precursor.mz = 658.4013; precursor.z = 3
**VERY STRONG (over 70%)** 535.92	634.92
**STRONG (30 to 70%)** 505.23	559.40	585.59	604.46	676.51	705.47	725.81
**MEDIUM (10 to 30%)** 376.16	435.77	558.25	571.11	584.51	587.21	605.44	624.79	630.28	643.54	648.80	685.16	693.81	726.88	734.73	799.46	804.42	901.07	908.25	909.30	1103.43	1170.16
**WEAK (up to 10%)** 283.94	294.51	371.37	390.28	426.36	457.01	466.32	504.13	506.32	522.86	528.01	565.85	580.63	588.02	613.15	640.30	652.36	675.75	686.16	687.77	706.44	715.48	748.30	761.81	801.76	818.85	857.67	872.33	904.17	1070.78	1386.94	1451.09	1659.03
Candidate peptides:
1) (tmt)-K(tmt)PGEAEVVTVEK(tmt): 0.99
Elemental formula: C80[13C]12H156N17[15N]3O26 | Explained intensity: 68% | Bonds covered: 9 of 11 | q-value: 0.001 | Protein match: Calmegin (Clgn, P52194) | Organism: Mus musculus | Order taken from the database: P2-G3, A5-E6
Fragment matches: [(634.92, "b8^2"), (535.92, "b6^2"), (705.47, "y4"), (559.40, "a1"), (585.59, "b7^2"), (505.23, "y2"), (725.81, "b10-H2O^2"), (604.46, "y3"), (676.51, "b9-H2O^2"), (804.42, "y5"), (435.77, "b4^2"), (734.73, "b10^2"), (799.46, "b11^2"), (685.16, "y11-H2O^2 or b9^2"), (605.44, "y3+i"), (587.21, "b1 or y3-NH3"), (693.81, "y11^2"), (376.16, "y1"), (1103.43, "y8"), (1386.94, "y11"), (506.32, "y2+i"), (294.51, "b1^2"), (1070.78, "b6"), (371.37, "b3^2"), (706.44, "y4+i")]

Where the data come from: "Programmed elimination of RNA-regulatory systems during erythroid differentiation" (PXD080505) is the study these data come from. The study's record names Homo sapiens and Mus musculus. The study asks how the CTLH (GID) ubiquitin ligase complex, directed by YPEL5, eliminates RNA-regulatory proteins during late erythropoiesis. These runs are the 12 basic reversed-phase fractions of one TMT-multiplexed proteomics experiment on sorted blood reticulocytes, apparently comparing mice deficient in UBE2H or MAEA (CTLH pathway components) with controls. Cleavage enzyme: trypsin. Fragmentation was carried out by CID. Fragment m/z values are accurate only to about 0.5.